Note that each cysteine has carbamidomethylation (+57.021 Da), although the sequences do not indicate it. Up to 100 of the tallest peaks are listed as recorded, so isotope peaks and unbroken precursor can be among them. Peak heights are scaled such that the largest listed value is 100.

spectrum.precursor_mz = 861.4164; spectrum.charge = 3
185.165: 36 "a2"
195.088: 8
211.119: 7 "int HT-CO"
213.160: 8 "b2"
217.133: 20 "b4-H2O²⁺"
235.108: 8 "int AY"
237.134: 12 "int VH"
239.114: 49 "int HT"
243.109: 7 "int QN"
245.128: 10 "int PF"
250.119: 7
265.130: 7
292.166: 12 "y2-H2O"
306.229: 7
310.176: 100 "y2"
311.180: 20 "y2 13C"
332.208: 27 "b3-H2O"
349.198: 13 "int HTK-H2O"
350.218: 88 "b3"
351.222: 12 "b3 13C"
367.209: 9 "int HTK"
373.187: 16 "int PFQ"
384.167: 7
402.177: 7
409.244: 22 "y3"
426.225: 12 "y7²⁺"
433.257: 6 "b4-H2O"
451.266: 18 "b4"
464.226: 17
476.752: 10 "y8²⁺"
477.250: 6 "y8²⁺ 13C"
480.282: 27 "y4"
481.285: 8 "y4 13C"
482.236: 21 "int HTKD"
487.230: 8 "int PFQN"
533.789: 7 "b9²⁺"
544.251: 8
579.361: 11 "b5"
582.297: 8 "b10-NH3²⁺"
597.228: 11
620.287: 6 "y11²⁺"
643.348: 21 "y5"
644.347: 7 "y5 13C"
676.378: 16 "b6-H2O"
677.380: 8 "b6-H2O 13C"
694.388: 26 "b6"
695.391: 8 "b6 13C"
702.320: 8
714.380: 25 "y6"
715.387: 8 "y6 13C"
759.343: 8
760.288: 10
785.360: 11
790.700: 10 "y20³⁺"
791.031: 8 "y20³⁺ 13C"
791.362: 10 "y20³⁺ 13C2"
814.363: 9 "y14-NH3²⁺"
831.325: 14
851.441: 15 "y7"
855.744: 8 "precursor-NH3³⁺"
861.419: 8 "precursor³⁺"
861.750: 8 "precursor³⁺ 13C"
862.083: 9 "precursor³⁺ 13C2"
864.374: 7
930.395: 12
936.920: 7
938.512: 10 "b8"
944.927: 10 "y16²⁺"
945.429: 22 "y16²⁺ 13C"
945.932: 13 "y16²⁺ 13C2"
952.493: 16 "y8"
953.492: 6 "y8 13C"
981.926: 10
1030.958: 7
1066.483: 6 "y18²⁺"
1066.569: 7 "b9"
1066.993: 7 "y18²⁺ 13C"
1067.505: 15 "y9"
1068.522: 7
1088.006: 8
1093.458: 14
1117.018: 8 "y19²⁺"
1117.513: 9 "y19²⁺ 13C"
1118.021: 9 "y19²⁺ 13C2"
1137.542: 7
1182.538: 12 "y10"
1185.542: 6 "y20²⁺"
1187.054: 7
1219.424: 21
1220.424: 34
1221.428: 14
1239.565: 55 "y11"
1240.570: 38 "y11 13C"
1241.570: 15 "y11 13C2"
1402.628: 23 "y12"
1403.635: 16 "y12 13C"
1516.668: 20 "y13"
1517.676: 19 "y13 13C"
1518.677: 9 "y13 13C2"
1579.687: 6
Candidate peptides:
1) LVHTKDPFQNYGDDTHAYAVYK: almost certain, 99%
Calculated mass: 2581.2238 Da
Precursor error: +1.4 ppm
Backbone bonds with an ion: 18 of 21
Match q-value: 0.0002
Protein: ABC transporter, solute-binding protein (msmE, C7G6G6)
Taxon: Roseburia intestinalis
Precursor neutral mass: 2581.227 Da
Stretches of unproven order: L1-V2, P7-F8, Y21-K22

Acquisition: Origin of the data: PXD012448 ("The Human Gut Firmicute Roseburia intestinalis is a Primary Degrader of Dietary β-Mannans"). The analysed material came from Roseburia intestinalis L1-82. Conditions of this sample: strain: L1-82; genome: PRJNA30005; medium: YCFA with 0.5% acetylated galactoglucomannan; time: mid-exponential phase. The proteins were cleaved with trypsin. The mass spectrometer used was Q Exactive, with HCD as the fragmentation method.